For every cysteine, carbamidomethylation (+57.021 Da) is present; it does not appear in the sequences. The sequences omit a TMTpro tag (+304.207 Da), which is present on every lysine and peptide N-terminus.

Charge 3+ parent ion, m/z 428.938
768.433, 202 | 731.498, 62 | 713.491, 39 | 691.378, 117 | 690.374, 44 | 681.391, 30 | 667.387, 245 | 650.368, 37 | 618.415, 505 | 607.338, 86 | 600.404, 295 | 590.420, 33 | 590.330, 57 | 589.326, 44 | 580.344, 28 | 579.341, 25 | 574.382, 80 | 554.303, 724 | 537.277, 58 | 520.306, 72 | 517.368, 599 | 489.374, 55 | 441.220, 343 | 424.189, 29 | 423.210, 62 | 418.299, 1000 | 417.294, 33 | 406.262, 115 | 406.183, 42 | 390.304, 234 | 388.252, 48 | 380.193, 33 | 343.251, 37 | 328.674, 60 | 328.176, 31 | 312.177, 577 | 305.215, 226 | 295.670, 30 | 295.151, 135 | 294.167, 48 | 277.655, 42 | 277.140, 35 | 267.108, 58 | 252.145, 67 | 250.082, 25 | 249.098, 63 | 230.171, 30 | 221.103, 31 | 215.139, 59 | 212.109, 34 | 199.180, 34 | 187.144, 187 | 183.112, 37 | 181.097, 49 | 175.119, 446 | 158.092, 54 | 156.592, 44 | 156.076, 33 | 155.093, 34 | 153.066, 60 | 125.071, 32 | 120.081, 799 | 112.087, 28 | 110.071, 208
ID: LVTILEHR (99%)
Mods: only the fixed ones
Molecular formula: C52[13C]7H102N14[15N]2O15
Bonds covered: 7 of 7
Organism: Homo sapiens
Labelled peaks: 110.071 imm H, 112.087 imm R-NH3, 156.592 y_2++, 158.092 y_1-NH3, 175.119 y_1, 187.144 TI-CO internal, 212.109 y_3-H2O++, 215.139 TI internal, 249.098 EH-H2O internal, 267.108 EH internal, 277.655 y_4++, 294.167 y_2-H2O, 295.151 y_2-NH3, 305.215 whole tag, 312.177 y_2, 380.193 LEH internal, 390.304 a_1, 418.299 b_1, 423.210 y_3-H2O, 424.189 y_3-NH3, 441.220 y_3, 489.374 a_2, 517.368 b_2, 537.277 y_4-NH3, 554.303 y_4, 590.420 a_3, 600.404 b_3-H2O, 618.415 b_3, 650.368 y_5-NH3, 667.387 y_5, 713.491 b_4-H2O, 731.498 b_4, 768.433 y_6

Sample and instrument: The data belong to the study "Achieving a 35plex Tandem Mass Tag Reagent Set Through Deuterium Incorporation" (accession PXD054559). The sample originates from Homo sapiens. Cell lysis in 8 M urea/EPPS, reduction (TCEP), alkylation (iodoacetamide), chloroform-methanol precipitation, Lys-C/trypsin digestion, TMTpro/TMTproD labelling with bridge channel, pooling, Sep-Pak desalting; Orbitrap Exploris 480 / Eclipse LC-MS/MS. Sample conditions: material: cells. The sample was digested using trypsin. How were the ions fragmented? By HCD.